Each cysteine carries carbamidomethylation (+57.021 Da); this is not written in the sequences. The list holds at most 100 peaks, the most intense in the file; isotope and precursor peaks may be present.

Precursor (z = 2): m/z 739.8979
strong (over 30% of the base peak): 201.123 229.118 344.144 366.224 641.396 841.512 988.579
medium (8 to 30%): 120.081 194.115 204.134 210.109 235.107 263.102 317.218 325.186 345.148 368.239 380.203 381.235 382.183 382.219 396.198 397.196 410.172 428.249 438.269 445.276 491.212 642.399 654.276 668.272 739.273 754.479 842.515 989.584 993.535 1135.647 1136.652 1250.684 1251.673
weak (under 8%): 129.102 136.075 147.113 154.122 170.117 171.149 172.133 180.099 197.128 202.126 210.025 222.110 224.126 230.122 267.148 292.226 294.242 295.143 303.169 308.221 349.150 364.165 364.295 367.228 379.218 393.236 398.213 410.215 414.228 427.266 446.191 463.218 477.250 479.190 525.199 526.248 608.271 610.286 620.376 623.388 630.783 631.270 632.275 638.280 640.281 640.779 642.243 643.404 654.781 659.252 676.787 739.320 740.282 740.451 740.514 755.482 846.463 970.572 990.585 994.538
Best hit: DLDFFSLPVQLGK - near certain, 99%
PTMs: none; Monoisotopic mass: 1477.7817 Da; Explained intensity: 64%; Backbone bonds with an ion: 10 of 12; Source protein: Malate dehydrogenase, cytoplasmic (MDH1, P83778); Protein's organism: Candida albicans; Measured neutral mass: 1477.781 Da; Order not shown by the fragments: D1-L2, P8-V9
Ion assignments:
- 120.081: immonium F
- 129.102: y1-H2O
- 147.113: y1
- 197.128: int PV
- 201.123: a2
- 202.126: a2 13C
- 204.134: y2
- 229.118: b2
- 230.122: b2 13C
- 235.107: int FS
- 263.102: int DF
- 267.148: int FF-CO
- 295.143: int FF
- 317.218: y3
- 325.186: int PVQ
- 344.144: b3
- 345.148: b3 13C
- 410.172: int DFF
- 427.266: y4-H2O
- 428.249: y4-NH3
- 438.269: int LPVQ
- 445.276: y4
- 463.218: a4
- 491.212: b4
- 610.286: a5
- 638.280: b5
- 641.396: y6
- 642.399: y6 13C
- 643.404: y6 13C2
- 754.479: y7
- 755.482: y7 13C
- 841.512: y8
- 842.515: y8 13C
- 970.572: y9-H2O
- 988.579: y9
- 989.584: y9 13C
- 990.585: y9 13C2
- 1135.647: y10
- 1136.652: y10 13C
- 1250.684: y11

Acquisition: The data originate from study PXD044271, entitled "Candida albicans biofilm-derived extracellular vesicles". The sample is from Candida albicans. Sample details: strain: SC5314; material: biofilm-derived extracellular vesicles; medium: RPMI 1640 with HEPES; time: 48 h biofilm growth. Digest: trypsin. Recorded on Q Exactive HF.